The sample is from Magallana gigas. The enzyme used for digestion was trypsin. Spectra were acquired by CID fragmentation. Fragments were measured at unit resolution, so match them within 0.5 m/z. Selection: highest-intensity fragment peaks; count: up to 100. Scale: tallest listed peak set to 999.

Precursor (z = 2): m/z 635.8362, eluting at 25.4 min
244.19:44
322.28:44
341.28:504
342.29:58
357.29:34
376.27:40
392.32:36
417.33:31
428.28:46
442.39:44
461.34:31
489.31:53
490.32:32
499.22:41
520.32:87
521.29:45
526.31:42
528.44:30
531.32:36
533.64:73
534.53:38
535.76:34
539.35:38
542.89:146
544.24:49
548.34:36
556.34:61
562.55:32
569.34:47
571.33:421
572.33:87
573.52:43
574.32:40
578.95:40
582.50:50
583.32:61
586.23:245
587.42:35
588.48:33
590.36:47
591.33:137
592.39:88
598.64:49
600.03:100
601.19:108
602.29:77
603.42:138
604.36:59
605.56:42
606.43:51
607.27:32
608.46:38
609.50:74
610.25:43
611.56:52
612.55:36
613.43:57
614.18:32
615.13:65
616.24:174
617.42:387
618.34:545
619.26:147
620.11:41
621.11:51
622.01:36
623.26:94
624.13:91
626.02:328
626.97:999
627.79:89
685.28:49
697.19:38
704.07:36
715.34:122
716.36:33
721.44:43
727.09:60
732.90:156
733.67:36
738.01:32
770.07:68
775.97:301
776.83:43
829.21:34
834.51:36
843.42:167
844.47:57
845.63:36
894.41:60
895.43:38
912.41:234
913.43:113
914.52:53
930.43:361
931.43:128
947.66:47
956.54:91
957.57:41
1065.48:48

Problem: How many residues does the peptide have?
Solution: It contains 12 residues.

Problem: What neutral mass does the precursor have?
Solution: A neutral mass of 1269.658 Da follows from (m/z − 1.00728) × 2.

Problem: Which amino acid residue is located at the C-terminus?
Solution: That is lysine (K).

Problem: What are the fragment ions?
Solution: precursor-H2O^2+ = 626.97, y3 = 341.28, b9 = 930.43, y6 = 586.23, b9-H2O = 912.41, y8 = 843.42, y10^2+ = 542.89, b9 M+1 = 931.43, y7 = 715.34, y9 = 956.54, b5 = 556.34, y8 M+1 = 844.47, b6 = 685.28, b4 = 428.28, y4 = 442.39, y2 = 244.19, y9 M+1 = 957.57, y5 = 499.22, b5-NH3 = 539.35, y6 M+1 = 587.42, y7 M+1 = 716.36

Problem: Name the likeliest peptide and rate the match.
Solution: VSQLQESGTPPK
Reliability: 99%